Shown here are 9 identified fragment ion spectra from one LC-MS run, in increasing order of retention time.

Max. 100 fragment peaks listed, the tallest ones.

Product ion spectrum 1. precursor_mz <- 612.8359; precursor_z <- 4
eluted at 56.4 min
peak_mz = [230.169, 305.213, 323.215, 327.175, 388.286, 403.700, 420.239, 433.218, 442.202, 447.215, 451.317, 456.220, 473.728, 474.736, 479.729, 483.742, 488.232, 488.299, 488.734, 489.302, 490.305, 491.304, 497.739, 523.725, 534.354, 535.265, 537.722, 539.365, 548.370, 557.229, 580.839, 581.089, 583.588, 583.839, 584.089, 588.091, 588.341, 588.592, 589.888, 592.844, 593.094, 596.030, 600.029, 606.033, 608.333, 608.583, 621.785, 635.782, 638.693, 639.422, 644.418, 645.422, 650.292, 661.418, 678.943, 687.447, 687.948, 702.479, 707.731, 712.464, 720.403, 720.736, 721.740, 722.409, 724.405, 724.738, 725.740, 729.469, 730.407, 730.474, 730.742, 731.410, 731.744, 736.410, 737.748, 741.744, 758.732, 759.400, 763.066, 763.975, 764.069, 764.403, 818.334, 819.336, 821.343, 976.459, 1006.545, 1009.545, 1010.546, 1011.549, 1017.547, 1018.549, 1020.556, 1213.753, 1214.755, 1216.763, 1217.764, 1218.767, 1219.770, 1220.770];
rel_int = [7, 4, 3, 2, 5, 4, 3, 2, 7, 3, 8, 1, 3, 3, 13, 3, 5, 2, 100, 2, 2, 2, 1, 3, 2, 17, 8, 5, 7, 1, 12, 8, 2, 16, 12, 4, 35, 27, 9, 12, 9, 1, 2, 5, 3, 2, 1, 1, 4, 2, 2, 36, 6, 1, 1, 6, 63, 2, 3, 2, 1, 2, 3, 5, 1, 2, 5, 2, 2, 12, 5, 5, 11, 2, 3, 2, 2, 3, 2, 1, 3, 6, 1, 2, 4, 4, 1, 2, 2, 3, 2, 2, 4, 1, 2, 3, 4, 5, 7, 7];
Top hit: (tmtpro)-DDDRST(ph)PVTK(tmtpro)PPK(tmtpro)
Certainty: confident
Alternatives: nothing close
What each peak is: 305.213 (tag ion) | 323.215 (y3(2+)) | 403.700 (b4(2+)) | 420.239 (b1) | 447.215 (b5(2+)) | 451.317 (y1) | 488.734 (b6-98(2+)) | 534.354 (internal TK(tmtpro)) | 535.265 (b2) | 537.722 (b6(2+)) | 539.365 (y4(2+)) | 548.370 (y2) | 588.341 (p-98(4+)) | 588.592 (p-98(4+) iso1) | 589.888 (y5(2+)) | 608.333 (p-18(4+)) | 608.583 (p-17(4+)) | 635.782 (b8(2+)) | 638.693 (y11(3+)) | 639.422 (y6(2+)) | 645.422 (y3) | 650.292 (b3) | 678.943 (y7-18(2+)) | 687.948 (y7(2+)) | 729.469 (y8-98(2+)) | 730.474 (internal PVTK(tmtpro)) | 976.459 (b6-98)

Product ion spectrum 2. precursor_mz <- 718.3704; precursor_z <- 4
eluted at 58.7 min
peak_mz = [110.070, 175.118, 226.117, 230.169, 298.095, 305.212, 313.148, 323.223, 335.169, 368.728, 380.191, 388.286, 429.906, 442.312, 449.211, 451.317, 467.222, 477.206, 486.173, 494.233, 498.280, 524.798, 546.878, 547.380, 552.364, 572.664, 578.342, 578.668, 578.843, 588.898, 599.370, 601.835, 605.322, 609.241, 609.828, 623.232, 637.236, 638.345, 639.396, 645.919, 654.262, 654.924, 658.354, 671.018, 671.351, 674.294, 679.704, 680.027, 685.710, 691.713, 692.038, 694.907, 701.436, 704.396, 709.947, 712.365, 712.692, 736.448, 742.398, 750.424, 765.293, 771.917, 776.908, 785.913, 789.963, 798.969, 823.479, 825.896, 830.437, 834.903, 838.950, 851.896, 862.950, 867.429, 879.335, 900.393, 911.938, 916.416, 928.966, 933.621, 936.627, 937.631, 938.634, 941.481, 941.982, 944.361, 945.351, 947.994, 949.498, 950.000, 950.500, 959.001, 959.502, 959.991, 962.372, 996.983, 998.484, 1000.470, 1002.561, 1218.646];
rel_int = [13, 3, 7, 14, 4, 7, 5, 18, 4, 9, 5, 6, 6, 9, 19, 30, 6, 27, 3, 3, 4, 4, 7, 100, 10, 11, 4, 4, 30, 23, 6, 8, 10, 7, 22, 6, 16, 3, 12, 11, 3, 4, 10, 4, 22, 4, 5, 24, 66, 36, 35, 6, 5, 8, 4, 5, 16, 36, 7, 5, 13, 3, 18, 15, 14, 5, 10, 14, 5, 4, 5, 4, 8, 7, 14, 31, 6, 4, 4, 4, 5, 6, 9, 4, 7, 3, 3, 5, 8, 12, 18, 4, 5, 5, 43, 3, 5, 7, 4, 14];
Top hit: (tmtpro)-NREPPPPGS(ph)PPASPGPQSPSTK(tmtpro)
Certainty: probable
Alternatives: nothing close
What each peak is: 305.212 (tag ion) | 368.728 (y4(2+)) | 451.317 (y1) | 498.280 (b6(2+)) | 524.798 (y7(2+)) | 552.364 (y2) | 601.835 (y9(2+)) | 609.828 (b9-98(2+)) | 639.396 (y3) | 658.354 (b10-98(2+)) | 704.396 (b3) | 736.448 (y4) | 742.398 (b12-98(2+)) | 785.913 (b13-98(2+)) | 823.479 (y5) | 825.896 (b13-18(2+)) | 834.903 (b13(2+)) | 862.950 (b15-98(2+)) | 911.938 (b15(2+)) | 1218.646 (b9-98)

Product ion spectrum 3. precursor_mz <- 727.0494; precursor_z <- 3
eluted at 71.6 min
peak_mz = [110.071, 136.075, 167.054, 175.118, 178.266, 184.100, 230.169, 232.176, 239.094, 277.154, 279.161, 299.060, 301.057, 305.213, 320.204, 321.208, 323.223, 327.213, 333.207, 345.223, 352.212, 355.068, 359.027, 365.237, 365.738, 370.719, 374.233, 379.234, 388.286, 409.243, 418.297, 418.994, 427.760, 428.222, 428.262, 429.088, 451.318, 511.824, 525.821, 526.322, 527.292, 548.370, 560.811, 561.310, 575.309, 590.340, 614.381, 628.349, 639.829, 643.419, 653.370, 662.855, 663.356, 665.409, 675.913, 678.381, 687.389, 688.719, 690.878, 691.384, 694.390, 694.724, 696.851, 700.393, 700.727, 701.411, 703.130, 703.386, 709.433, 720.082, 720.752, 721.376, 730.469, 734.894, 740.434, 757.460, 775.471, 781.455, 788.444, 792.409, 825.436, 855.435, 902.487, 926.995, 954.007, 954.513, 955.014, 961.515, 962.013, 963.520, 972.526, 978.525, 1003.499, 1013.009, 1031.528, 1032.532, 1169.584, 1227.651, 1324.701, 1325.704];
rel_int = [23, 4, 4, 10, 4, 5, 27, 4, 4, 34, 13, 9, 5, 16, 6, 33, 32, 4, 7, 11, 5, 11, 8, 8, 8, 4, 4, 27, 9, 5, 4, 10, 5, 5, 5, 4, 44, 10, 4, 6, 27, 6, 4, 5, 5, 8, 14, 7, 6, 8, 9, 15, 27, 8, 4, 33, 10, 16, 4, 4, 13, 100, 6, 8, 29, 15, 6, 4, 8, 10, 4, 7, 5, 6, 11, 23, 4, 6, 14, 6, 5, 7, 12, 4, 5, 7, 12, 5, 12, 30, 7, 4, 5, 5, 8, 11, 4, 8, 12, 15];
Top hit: (tmtpro)-RLS(ph)NPPVENSSYK(tmtpro)
Certainty: probable
Alternatives: nothing close
What each peak is: 136.075 (immonium Y) | 305.213 (tag ion) | 379.234 (b4-98(2+)) | 427.760 (b5-98(2+)) | 428.222 (b4(2+)) | 428.262 (b5-98(2+) iso1) | 451.318 (y1) | 525.821 (b7-98(2+)) | 590.340 (b8-98(2+)) | 614.381 (y2) | 643.419 (b3-98) | 662.855 (y9(2+)) | 690.878 (b10-98(2+)) | 691.384 (b10-98(2+) iso1) | 694.390 (p-98(3+)) | 701.411 (y3) | 721.376 (p-17(3+)) | 757.460 (b4-98) | 788.444 (y4) | 855.435 (b4) | 902.487 (y5) | 1031.528 (y6) | 1227.651 (y8) | 1324.701 (y9) | 1325.704 (y9 iso1)

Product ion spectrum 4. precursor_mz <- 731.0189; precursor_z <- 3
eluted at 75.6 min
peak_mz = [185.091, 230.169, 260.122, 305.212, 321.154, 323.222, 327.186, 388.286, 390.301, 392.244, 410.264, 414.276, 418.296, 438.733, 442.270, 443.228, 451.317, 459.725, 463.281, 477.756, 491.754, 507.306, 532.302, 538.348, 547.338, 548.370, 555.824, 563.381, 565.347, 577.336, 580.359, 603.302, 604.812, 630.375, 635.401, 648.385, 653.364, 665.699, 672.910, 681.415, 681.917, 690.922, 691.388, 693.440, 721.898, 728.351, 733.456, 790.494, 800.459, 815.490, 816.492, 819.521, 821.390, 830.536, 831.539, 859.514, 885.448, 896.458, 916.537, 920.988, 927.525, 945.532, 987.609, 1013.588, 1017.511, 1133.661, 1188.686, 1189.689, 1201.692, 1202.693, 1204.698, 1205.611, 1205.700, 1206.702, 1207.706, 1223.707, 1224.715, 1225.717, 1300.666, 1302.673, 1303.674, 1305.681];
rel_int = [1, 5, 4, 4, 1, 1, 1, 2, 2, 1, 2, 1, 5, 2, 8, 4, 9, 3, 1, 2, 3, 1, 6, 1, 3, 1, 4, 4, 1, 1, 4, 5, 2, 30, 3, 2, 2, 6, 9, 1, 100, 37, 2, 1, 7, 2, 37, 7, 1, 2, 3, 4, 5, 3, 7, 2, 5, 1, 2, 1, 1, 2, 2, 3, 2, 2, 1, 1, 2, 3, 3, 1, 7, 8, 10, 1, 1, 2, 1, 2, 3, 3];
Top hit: (tmtpro)-HPNYS(ph)PPGS(ph)PIEK(tmtpro)
Certainty: probable
Alternatives: nothing close
What each peak is: 305.212 (tag ion) | 327.186 (b3(2+)) | 414.276 (a1) | 442.270 (b1) | 443.228 (b5-98(2+)) | 451.317 (y1) | 491.754 (b6-98(2+)) | 555.824 (y8-98(2+)) | 580.359 (y2) | 604.812 (y8(2+)) | 653.364 (b3) | 693.440 (y3) | 790.494 (y4) | 859.514 (y5-98) | 885.448 (b5-98) | 916.537 (y6-98) | 1013.588 (y7-98)

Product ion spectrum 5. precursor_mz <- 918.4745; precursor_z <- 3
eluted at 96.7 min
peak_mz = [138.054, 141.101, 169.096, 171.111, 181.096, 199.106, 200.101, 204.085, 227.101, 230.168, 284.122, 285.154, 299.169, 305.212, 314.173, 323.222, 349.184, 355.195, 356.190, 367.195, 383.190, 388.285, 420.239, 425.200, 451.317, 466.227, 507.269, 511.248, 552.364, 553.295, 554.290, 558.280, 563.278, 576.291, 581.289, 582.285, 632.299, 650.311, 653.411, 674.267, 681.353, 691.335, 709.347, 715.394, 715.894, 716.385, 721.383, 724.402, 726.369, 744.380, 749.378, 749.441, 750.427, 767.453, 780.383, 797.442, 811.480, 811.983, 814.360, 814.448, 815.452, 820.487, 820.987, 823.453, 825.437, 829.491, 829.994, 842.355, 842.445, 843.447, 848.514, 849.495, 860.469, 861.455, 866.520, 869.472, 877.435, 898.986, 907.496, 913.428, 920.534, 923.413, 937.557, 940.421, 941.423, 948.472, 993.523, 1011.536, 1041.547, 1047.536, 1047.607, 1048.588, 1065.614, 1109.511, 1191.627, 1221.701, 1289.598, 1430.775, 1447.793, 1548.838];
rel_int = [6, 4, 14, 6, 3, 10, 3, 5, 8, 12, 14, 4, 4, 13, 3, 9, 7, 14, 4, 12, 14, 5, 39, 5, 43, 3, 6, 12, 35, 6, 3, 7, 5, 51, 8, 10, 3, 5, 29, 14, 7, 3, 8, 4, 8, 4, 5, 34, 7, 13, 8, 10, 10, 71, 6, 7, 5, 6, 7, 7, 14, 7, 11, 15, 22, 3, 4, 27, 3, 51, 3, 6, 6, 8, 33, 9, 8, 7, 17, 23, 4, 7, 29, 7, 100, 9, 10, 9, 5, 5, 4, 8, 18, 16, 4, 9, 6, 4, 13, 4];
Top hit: (tmtpro)-NSSPAVPAPT(ph)PEGVQAVNTTK(tmtpro)
Certainty: probable
Alternatives: nothing close
What each peak is: 141.101 (internal PA-28) | 169.096 (internal PA) | 171.111 (internal AV) | 199.106 (internal PE-28) | 200.101 (internal QA) | 227.101 (internal PE) | 284.122 (internal PEG) | 285.154 (internal GVQ) | 299.169 (internal VQA) | 305.212 (tag ion) | 355.195 (internal SPAV) | 356.190 (internal GVQA) | 383.190 (internal PEGV) | 451.317 (y1) | 511.248 (internal PEGVQ) | 552.364 (y2) | 576.291 (b3-17) | 582.285 (internal PEGVQA) | 653.411 (y3) | 715.394 (y11-18(2+)) | 715.894 (y11-17(2+)) | 724.402 (y11(2+)) | 744.380 (b5-17) | 749.441 (y4-18) | 750.427 (y4-17) | 767.453 (y4) | 814.448 (y13-98(2+)) | 843.447 (b6-17) | 848.514 (y5-18) | 849.495 (y5-17) | 860.469 (b6) | 866.520 (y5) | 920.534 (y6-17) | 937.557 (y6) | 1011.536 (b8-17) | 1047.607 (y7-18) | 1048.588 (y7-17) | 1065.614 (y7) | 1221.701 (y9) | 1289.598 (b10-17) | 1430.775 (y11-17) | 1447.793 (y11)

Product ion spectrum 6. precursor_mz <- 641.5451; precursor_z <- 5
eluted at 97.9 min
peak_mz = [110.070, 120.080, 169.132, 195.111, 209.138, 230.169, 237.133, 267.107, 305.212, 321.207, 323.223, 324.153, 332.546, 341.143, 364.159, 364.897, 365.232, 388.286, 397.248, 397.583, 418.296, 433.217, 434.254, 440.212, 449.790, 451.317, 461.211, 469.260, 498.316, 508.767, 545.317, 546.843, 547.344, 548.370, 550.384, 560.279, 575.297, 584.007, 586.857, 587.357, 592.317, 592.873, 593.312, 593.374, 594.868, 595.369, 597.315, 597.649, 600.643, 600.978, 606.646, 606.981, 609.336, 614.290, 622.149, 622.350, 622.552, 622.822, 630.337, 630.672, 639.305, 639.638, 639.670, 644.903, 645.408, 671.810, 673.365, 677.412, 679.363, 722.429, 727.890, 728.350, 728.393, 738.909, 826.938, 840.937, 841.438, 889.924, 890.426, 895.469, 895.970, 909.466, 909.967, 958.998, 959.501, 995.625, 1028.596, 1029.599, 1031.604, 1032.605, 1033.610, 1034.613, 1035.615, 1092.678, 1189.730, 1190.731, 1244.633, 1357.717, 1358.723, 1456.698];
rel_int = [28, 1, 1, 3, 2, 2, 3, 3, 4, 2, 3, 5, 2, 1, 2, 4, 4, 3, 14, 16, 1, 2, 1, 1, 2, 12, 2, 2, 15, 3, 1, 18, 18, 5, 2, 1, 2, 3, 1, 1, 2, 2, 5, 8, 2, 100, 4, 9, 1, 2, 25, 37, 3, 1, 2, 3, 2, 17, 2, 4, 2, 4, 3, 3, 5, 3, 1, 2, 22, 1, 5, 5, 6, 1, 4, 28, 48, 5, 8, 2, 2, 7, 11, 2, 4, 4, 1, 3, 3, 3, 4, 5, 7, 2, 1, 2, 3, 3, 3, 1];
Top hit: (tmtpro)-ELS(ph)REDLDLPPEHVPPPPRPPK(tmtpro)
Certainty: probable
Alternatives: nothing close
What each peak is: 110.070 (immonium H) | 195.111 (internal PP) | 209.138 (internal HV-28) | 237.133 (internal HV) | 267.107 (internal EH) | 305.212 (tag ion) | 324.153 (internal PPE) | 332.546 (y6(3+)) | 364.159 (internal PEH) | 364.897 (y7(3+)) | 365.232 (y7(3+) iso1) | 397.248 (y8(3+)) | 397.583 (y8(3+) iso1) | 434.254 (b1) | 449.790 (y5(2+)) | 451.317 (y1) | 461.211 (internal PPEH) | 498.316 (y6(2+)) | 508.767 (b6-98(2+)) | 545.317 (internal PPPPR) | 546.843 (y7(2+)) | 547.344 (y7(2+) iso1) | 548.370 (y2) | 560.279 (internal PPEHV) | 586.857 (y8-17(2+)) | 587.357 (y8-17(2+) iso1) | 595.369 (y8(2+)) | 622.822 (b8-98(2+)) | 639.305 (b13(3+)) | 644.903 (y9(2+)) | 645.408 (y9(2+) iso1) | 671.810 (b8(2+)) | 679.363 (b9-98(2+)) | 727.890 (b10-98(2+)) | 728.350 (b9(2+)) | 728.393 (b10-98(2+) iso1) | 840.937 (b12-98(2+)) | 841.438 (b12-98(2+) iso1) | 889.924 (b12(2+)) | 890.426 (b12(2+) iso1) | 909.466 (b13-98(2+)) | 909.967 (b13-98(2+) iso1) | 958.998 (b14-98(2+)) | 959.501 (b14-98(2+) iso1) | 995.625 (y6) | 1092.678 (y7) | 1189.730 (y8) | 1244.633 (b8-98) | 1357.717 (b9-98) | 1358.723 (b9-98 iso1)

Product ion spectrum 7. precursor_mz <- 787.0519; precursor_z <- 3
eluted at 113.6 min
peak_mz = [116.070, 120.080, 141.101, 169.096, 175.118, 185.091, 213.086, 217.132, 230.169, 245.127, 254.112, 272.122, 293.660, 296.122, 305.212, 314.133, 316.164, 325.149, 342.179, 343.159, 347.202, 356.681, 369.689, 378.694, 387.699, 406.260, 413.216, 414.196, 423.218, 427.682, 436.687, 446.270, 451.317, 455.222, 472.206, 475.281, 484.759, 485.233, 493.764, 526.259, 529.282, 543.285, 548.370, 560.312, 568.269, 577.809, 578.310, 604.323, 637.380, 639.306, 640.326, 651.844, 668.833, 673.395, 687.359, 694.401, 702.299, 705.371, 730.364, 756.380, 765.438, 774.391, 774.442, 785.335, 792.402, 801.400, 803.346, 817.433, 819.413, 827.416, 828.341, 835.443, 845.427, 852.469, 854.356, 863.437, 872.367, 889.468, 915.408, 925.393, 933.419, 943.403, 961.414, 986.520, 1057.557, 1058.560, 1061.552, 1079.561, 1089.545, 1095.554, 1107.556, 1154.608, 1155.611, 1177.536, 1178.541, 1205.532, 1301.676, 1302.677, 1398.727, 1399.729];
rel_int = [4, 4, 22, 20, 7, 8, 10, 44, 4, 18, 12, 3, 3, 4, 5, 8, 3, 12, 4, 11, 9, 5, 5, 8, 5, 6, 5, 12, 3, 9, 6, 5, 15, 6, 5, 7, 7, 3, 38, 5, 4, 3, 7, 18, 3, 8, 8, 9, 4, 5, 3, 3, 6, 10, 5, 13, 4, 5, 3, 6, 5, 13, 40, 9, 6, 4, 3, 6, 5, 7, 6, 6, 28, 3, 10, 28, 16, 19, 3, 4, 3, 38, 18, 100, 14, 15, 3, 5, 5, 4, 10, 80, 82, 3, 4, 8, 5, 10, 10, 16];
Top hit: (tmtpro)-TS(ph)ETSAPFPAPDTINVATR
Certainty: confident
Alternatives: nothing close
What each peak is: 120.080 (immonium F) | 141.101 (internal AP-28) | 169.096 (internal AP) | 175.118 (y1) | 185.091 (internal PD-28) | 213.086 (internal PD) | 217.132 (internal PF-28) | 245.127 (internal PF) | 296.122 (internal PDT-18) | 305.212 (tag ion) | 314.133 (internal PDT) | 316.164 (internal APF) | 342.179 (internal PFP) | 347.202 (y3) | 406.260 (b1) | 413.216 (internal APFP) | 446.270 (y4) | 475.281 (b2-98) | 484.759 (y9-18(2+)) | 493.764 (y9(2+)) | 529.282 (y10(2+)) | 543.285 (y5-17) | 560.312 (y5) | 577.809 (y11(2+)) | 578.310 (y11(2+) iso1) | 604.323 (b3-98) | 640.326 (internal PDTINV) | 673.395 (y6) | 702.299 (b3) | 705.371 (b4-98) | 774.442 (y7) | 785.335 (b4-18) | 792.402 (b5-98) | 803.346 (b4) | 863.437 (b6-98) | 872.367 (b5-18) | 889.468 (y8) | 933.419 (a6) | 943.403 (b6-18) | 961.414 (b6) | 986.520 (y9) | 1057.557 (y10) | 1058.560 (y10 iso1) | 1107.556 (b8-98) | 1154.608 (y11) | 1155.611 (y11 iso1) | 1177.536 (a8) | 1178.541 (a8 iso1) | 1205.532 (b8) | 1301.676 (y12) | 1398.727 (y13) | 1399.729 (y13 iso1)

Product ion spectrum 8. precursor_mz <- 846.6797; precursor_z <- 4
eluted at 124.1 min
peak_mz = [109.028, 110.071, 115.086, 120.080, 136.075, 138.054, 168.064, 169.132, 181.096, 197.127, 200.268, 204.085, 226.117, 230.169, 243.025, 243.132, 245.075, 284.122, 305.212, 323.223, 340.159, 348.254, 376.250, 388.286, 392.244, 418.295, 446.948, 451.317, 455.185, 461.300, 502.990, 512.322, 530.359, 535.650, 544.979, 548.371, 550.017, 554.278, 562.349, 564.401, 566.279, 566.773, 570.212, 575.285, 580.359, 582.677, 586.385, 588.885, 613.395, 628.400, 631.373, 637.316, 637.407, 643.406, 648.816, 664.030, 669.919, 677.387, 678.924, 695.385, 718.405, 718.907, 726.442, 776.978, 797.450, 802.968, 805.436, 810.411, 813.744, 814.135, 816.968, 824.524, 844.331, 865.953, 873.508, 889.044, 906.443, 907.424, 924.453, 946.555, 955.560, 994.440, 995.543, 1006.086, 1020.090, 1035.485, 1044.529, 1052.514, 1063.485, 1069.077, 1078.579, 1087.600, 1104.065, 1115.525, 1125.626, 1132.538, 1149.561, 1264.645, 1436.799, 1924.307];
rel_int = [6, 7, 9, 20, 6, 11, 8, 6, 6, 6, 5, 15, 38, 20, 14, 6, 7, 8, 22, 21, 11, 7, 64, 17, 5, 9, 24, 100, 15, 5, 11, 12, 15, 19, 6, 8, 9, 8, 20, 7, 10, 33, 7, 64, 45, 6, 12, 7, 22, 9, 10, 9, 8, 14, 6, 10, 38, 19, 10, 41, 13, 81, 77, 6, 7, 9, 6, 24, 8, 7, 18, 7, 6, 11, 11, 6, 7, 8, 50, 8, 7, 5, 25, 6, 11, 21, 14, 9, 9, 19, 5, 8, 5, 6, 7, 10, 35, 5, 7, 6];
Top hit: (tmtpro)-APLGT(ph)PK(tmtpro)T(ph)PVLEDFPQNDDEK(tmtpro)
Certainty: confident
Alternatives: nothing close
What each peak is: 120.080 (immonium F) | 169.132 (internal PV-28) | 197.127 (internal PV) | 226.117 (internal PQ) | 243.132 (internal LE) | 245.075 (internal ED) | 305.212 (tag ion) | 340.159 (internal PQN) | 348.254 (a1) | 376.250 (b1) | 451.317 (y1) | 455.185 (internal PQND) | 530.359 (internal PK(tmtpro)) | 554.278 (internal PVLED) | 562.349 (y2-18) | 566.279 (y7-18(2+)) | 566.773 (y7-17(2+)) | 570.212 (internal PQNDD) | 575.285 (y7(2+)) | 580.359 (y2) | 586.385 (b3) | 628.400 (b7-98(2+)) | 643.406 (b4) | 648.816 (y8(2+)) | 677.387 (b7(2+)) | 695.385 (y3) | 718.907 (b8-98(2+)) | 726.442 (b5-98) | 810.411 (y4) | 816.968 (b10-98(2+)) | 865.953 (b10(2+)) | 873.508 (b11-98(2+)) | 906.443 (y5-18) | 907.424 (y5-17) | 924.453 (y5) | 995.543 (b13-98(2+)) | 1035.485 (y6-17) | 1044.529 (b13(2+)) | 1052.514 (y6) | 1069.077 (b14-98(2+)) | 1132.538 (y7-17) | 1149.561 (y7) | 1436.799 (b8-98)

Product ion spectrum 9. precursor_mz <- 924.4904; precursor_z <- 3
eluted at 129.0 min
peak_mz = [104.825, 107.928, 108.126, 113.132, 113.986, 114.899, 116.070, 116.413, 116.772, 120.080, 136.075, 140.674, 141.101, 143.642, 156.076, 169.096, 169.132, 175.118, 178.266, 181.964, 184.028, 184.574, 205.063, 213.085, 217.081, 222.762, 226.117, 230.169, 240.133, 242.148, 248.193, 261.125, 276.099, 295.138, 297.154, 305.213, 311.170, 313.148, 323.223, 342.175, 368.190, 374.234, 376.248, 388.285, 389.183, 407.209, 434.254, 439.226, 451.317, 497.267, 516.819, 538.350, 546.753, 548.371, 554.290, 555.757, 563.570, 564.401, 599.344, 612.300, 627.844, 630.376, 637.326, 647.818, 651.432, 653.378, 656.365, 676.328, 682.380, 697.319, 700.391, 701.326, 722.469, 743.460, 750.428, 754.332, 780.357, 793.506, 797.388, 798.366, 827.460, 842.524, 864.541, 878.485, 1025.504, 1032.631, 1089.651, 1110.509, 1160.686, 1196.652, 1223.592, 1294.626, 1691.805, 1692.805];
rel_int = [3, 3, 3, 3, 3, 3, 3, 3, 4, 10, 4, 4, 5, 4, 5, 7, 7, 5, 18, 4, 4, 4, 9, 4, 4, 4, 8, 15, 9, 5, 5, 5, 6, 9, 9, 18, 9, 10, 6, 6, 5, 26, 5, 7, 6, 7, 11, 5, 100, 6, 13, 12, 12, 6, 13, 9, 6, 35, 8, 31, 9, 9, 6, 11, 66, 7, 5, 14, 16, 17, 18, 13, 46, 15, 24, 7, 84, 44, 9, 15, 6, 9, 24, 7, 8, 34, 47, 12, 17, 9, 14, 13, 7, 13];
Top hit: (tmtpro)-S(ph)PQTPSQLAGM(ox)LAGPAAAASIK(tmtpro)
Certainty: confident
Alternatives: nothing close
What each peak is: 141.101 (internal PA-28) | 169.096 (internal PA) | 205.063 (internal GM(ox)) | 226.117 (internal PQ) | 240.133 (internal PAA) | 242.148 (internal QL) | 261.125 (internal M(ox)L) | 276.099 (internal AGM(ox)) | 295.138 (internal PSQ-18) | 297.154 (internal AGPA) | 305.213 (tag ion) | 311.170 (internal PAAA) | 313.148 (internal PSQ) | 389.183 (internal LAGM(ox)) | 451.317 (y1) | 497.267 (internal PSQLA) | 516.819 (y8(2+)) | 554.290 (internal PSQLAG) | 564.401 (y2) | 599.344 (b3-98) | 651.432 (y3) | 697.319 (b3) | 700.391 (b4-98) | 722.469 (y4) | 780.357 (b4-18) | 793.506 (y5) | 798.366 (b4) | 864.541 (y6) | 1032.631 (y8) | 1089.651 (y9) | 1110.509 (b7) | 1160.686 (y10) | 1196.652 (b9-98) | 1223.592 (b8) | 1294.626 (b9)

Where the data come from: TMT-labelled peptides enriched for phosphopeptides (pS/pT/pY), fractionated, analysed by LC-MS with a 180 min gradient. Sample details: fraction: 6. Enzymatic digestion was performed using trypsin. The spectra were recorded with HCD fragmentation.